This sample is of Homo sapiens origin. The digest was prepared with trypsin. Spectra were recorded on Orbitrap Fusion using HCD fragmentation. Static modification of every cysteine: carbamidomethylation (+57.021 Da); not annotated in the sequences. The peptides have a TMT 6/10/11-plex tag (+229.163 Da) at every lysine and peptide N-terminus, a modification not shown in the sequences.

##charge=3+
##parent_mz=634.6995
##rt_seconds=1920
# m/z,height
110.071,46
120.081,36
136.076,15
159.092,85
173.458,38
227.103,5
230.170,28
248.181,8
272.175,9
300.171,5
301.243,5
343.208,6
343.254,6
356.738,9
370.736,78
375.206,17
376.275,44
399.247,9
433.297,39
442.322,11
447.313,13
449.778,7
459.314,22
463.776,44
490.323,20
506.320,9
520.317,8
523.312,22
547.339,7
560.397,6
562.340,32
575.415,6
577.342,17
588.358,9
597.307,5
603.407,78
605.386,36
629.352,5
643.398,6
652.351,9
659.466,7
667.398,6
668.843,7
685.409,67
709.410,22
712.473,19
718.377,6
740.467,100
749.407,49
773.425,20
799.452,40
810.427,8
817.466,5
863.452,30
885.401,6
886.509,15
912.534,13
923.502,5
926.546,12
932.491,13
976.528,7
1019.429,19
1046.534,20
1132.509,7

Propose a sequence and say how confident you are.
#1 LFLHWINPEM[Oxidation]K	confident, 99%

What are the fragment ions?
{"H immonium": 110.071, "F immonium": 120.081, "W immonium": 159.092, "internal PE": 227.103, "intact tag": 230.170, "internal WI-CO": 272.175, "internal WI": 300.171, "y(4)-CH4SO 2+": 343.208, "b(1)": 343.254, "b(4) 2+": 370.736, "y(4) 2+": 375.206, "y(1)": 376.275, "y(2)-CH4SO": 459.314, "b(5) 2+": 463.776, "b(2)": 490.323, "b(6) 2+": 520.317, "y(2)": 523.312, "a(3)": 575.415, "b(7) 2+": 577.342, "y(3)-CH4SO": 588.358, "b(3)": 603.407, "y(3)": 652.351, "y(4)-CH4SO": 685.409, "a(4)": 712.473, "b(4)": 740.467, "y(4)": 749.407, "y(5)-CH4SO": 799.452, "y(5)": 863.452, "y(6)-CH4SO": 912.534, "b(5)": 926.546, "y(6)": 976.528}

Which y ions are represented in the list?
y1, y2, y3, y4, y5 and y6.

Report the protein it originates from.
Protein SPATA31F3 (SPATA31F3, A6NFA0), residues 261 to 271.